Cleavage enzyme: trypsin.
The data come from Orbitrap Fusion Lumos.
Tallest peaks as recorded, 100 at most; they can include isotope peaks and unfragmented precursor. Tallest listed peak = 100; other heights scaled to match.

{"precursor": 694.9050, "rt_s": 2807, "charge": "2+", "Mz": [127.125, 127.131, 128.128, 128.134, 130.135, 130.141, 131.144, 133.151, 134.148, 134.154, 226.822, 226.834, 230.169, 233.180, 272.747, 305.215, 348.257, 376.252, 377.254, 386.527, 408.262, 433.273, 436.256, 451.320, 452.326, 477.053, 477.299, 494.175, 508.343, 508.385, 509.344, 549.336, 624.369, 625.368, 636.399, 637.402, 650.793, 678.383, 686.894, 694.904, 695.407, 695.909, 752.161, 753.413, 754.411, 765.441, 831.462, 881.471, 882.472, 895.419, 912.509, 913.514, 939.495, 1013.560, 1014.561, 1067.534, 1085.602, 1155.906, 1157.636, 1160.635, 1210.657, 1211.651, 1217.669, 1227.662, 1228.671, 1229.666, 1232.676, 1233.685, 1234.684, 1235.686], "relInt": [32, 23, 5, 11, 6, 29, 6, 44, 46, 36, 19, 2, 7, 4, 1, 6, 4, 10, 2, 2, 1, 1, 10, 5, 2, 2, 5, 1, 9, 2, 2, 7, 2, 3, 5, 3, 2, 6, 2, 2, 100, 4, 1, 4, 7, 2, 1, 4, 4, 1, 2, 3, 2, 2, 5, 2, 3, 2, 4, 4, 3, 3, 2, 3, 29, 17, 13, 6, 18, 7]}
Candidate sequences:
1. [+304.2071]-ATFEQGK[+304.2071] (confidence 99%)
Elemental formula: C50[13C]14H103N11[15N]4O18
Calculated mass: 1387.7957 Da
Measured neutral mass: 1387.795 Da
Order not shown by the fragments: none
Assigned peaks: 134.15 reporter ion, 133.15 reporter ion, 134.15 reporter ion, 127.13 reporter ion, 130.14 reporter ion, 127.13 reporter ion, 128.13 reporter ion, 376.25 b1, 508.34 y2, 131.14 reporter ion, 305.22 cleaved tag, 130.14 reporter ion, 128.13 reporter ion, 451.32 y1, 636.40 y3, 477.30 b2, 348.26 a1, 882.47 b5 13C, 881.47 b5, 753.41 b4, 637.40 y3 13C, 694.90 parent++, 624.37 b3, 509.34 y2 13C, 765.44 y4, 912.51 y5, 377.25 b1 13C, 1013.56 y6, 452.33 y1 13C